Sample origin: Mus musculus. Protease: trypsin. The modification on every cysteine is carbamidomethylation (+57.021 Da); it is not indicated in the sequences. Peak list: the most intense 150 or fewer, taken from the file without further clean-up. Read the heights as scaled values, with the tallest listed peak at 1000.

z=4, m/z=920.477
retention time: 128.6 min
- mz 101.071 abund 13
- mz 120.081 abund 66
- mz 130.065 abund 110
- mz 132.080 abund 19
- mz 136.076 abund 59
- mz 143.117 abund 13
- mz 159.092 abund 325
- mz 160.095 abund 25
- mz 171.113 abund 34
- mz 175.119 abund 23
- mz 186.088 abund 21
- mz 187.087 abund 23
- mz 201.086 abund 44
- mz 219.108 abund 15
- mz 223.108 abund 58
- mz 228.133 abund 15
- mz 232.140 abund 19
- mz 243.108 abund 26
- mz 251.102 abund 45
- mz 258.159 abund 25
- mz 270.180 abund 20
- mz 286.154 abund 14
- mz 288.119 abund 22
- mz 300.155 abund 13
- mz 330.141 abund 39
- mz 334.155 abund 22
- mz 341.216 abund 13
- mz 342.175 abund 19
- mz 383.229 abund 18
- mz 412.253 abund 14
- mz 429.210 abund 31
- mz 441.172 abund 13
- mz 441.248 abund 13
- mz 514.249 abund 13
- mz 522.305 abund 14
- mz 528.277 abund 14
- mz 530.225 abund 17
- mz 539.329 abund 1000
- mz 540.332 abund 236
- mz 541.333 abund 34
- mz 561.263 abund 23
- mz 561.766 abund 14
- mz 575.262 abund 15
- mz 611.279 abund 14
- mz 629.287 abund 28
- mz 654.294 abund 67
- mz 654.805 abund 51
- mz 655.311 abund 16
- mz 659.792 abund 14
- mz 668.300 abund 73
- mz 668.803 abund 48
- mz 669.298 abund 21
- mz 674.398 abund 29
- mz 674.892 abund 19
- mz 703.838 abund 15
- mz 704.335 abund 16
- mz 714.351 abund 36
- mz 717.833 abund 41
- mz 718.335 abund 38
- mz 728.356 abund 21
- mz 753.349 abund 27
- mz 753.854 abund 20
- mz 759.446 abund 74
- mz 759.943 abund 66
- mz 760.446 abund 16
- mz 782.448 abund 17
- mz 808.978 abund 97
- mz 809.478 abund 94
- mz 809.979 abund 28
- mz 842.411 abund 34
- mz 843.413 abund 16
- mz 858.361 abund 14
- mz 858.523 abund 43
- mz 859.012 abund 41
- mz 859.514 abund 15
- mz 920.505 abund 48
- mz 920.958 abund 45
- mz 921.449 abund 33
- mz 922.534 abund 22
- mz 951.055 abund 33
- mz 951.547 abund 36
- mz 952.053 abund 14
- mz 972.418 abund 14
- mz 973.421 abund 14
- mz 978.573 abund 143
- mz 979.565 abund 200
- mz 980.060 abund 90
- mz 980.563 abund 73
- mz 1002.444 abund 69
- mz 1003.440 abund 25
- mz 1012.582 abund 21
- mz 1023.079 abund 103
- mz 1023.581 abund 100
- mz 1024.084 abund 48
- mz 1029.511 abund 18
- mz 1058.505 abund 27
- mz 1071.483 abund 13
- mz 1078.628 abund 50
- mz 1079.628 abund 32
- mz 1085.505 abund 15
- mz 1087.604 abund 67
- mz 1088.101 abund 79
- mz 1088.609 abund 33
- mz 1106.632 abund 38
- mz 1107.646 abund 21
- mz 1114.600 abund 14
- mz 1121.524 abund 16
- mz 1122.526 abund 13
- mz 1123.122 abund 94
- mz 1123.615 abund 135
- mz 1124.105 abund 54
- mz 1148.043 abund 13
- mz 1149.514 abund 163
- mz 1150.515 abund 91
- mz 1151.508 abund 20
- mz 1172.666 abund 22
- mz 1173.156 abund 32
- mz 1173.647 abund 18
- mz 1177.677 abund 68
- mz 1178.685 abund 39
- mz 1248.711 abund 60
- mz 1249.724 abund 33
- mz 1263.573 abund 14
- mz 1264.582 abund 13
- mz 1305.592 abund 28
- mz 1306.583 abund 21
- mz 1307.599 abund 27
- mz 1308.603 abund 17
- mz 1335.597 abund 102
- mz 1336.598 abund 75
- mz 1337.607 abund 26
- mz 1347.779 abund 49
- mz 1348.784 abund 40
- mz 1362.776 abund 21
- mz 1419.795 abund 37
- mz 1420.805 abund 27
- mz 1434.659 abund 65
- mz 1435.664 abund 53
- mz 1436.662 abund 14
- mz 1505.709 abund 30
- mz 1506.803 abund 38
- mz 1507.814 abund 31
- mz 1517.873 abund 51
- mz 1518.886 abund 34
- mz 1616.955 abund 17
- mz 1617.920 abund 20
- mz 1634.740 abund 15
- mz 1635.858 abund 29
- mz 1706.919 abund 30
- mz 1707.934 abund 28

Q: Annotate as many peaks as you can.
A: 175.119 y(1), 232.140 y(2), 539.329 y(5), 782.448 y(7), 978.573 y(9), 1106.632 y(10), 1177.677 y(11), 1248.711 y(12), 1347.779 y(13), 674.398 y(13)(2+), 1517.873 y(15), 759.446 y(15)(2+), 1616.955 y(16), 808.978 y(16)(2+), 858.523 y(17)(2+), 922.534 y(18)(2+), 951.055 y(19)(2+), 979.565 y(20)(2+), 1023.079 y(21)(2+), 1087.604 y(22)(2+), 1123.122 y(23)(2+), 1172.666 y(24)(2+), 251.102 b(2), 714.351 b(6), 842.411 b(8), 1002.444 b(9), 1149.514 b(10), 575.262 b(10)(2+), 1335.597 b(11), 668.300 b(11)(2+), 1434.659 b(12), 717.833 b(12)(2+), 1505.709 b(13), 753.349 b(13)(2+), 1634.740 b(14), 522.305 y(5)-NH3, 659.792 b(11)-NH3(2+), 973.421 b(18)-H2O(2+), 223.108 a(2), 1121.524 a(10), 1307.599 a(11), 143.117 int(VA-CO), 171.113 int(VA), 186.088 int(GQ), 201.086 int(AE), 228.133 int(LN), 243.108 int(GGQ), 258.159 int(WV-CO), 270.180 int(VGI), 286.154 int(WV), 288.119 int(AES), 300.155 int(VAE), 330.141 int(SGGQ), 334.155 int(FW), 341.216 int(GIVA), 342.175 int(GGQV), 101.071 imm. Q, 120.081 imm. F, 136.076 imm. Y, 159.092 imm. W, 160.095 imm. W M+1, 540.332 y(5) M+1, 541.333 y(5) M+2, 668.803 b(11)(2+) M+1, 718.335 b(12)(2+) M+1, 753.854 b(13)(2+) M+1, 759.943 y(15)(2+) M+1, 760.446 y(15)(2+) M+2, 809.478 y(16)(2+) M+1, 809.979 y(16)(2+) M+2, 843.413 b(8) M+1, 980.060 y(20)(2+) M+1, 980.563 y(20)(2+) M+2, 1003.440 b(9) M+1, 1023.581 y(21)(2+) M+1, 1024.084 y(21)(2+) M+2, 1088.101 y(22)(2+) M+1, 1088.609 y(22)(2+) M+2, 1122.526 a(10) M+1, 1123.615 y(23)(2+) M+1, 1150.515 b(10) M+1, 1151.508 b(10) M+2, 1178.685 y(11) M+1, 1249.724 y(12) M+1, 1308.603 a(11) M+1, 1336.598 b(11) M+1, 1337.607 b(11) M+2, 1348.784 y(13) M+1, 1435.664 b(12) M+1, 1436.662 b(12) M+2, 1518.886 y(15) M+1

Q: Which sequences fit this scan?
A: SYLNVHGACFWVAESGGQVVGIVAAQPVKDPPLGR
Estimated confidence: near certain, 99%